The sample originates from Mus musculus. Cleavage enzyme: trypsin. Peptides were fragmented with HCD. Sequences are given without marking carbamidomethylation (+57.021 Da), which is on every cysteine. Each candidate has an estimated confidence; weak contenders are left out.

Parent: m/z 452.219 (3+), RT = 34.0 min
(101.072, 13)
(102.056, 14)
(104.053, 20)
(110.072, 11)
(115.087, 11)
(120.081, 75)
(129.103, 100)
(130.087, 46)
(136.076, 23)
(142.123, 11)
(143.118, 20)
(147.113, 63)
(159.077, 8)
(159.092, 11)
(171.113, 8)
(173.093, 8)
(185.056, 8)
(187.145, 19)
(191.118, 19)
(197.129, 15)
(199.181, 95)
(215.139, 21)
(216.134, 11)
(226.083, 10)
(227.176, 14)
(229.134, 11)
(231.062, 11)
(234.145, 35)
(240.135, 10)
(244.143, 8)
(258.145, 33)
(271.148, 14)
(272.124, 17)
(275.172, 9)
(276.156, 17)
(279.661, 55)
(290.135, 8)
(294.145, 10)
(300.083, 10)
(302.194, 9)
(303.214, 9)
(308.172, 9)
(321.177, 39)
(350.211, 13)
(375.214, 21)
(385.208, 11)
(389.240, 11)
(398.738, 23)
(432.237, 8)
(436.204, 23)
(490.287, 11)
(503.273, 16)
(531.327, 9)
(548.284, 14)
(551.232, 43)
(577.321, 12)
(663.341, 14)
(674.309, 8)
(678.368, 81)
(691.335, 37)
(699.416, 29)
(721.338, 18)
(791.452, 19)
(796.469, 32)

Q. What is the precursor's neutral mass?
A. Computed: 1353.635 Da. Method: (m/z − 1.00728) × 3.

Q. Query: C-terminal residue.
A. Lysine (K).

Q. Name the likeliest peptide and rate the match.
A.
#1 AFRQMGIDDSSK - 99%

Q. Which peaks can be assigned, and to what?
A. {"y(1)-H2O": 129.103, "imm F": 120.081, "y(1)": 147.113, "y(1)-NH3": 130.087, "y(5)": 551.232, "y(3)": 321.177, "b(6)": 691.335, "y(2)": 234.145, "y(4)": 436.204, "b(3)": 375.214, "imm M": 104.053, "a(2)": 191.118, "y(7)": 721.338, "b(4)": 503.273, "a(6)": 663.341, "imm Q": 101.072, "y(2)-H2O": 216.134, "int(FRQ)": 432.237, "b(6)-NH3": 674.309}
Another precursor seems to contribute: IITSTLEK/2 at m/z 452.77, with b(2) 227.176, y(2) 276.156, y(3) 389.240, y(4) 490.287, y(5) 577.321, y(6) 678.368, y(7) 791.452